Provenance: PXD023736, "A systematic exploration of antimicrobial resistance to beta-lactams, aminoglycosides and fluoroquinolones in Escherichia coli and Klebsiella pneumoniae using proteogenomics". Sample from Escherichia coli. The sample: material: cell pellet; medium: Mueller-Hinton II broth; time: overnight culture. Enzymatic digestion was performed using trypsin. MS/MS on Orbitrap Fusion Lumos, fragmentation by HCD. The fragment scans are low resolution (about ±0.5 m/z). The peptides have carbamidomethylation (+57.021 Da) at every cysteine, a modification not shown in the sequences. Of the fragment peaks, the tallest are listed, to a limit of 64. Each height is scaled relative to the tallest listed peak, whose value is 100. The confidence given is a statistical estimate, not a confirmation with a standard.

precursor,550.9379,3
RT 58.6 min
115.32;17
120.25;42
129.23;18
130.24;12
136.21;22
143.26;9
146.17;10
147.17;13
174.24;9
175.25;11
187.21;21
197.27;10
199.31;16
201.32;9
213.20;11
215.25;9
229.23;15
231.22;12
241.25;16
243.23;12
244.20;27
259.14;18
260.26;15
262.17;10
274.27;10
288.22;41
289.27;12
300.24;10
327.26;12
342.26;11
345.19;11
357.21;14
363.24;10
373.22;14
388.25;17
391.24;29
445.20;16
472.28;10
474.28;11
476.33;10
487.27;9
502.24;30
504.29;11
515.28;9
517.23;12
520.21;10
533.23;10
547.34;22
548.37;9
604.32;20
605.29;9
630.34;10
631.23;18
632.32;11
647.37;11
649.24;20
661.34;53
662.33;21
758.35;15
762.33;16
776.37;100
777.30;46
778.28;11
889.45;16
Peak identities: 147.17 = y(1) | 547.34 = y(4) | 274.27 = y(4)^2 | 604.32 = y(5) | 661.34 = y(6) | 776.37 = y(7) | 889.45 = y(8) | 502.24 = y(9)^2 | 259.14 = b(2) | 520.21 = b(5) | 649.24 = b(6) | 762.33 = b(7) | 631.23 = b(6)-H2O | 445.20 = y(8)^2 or b(4)-H2O | 120.25 = Imm-F | 548.37 = y(4) M+1 | 605.29 = y(5) M+1 | 662.33 = y(6) M+1 | 777.30 = y(7) M+1
Proposed peptide: EEFGGELIDGGPW(kyn)LK
Conf.: 90%
PTMs: oxidation to kynurenine on W13; Chemical formula: C75H111N17O25; Calculated monoisotopic mass: 1649.7937 Da; Precursor mass error: -1.1 ppm; From protein: Isocitrate dehydrogenase [NADP] (icd, P08200); Protein positions: 251-265; Protein's organism: Escherichia coli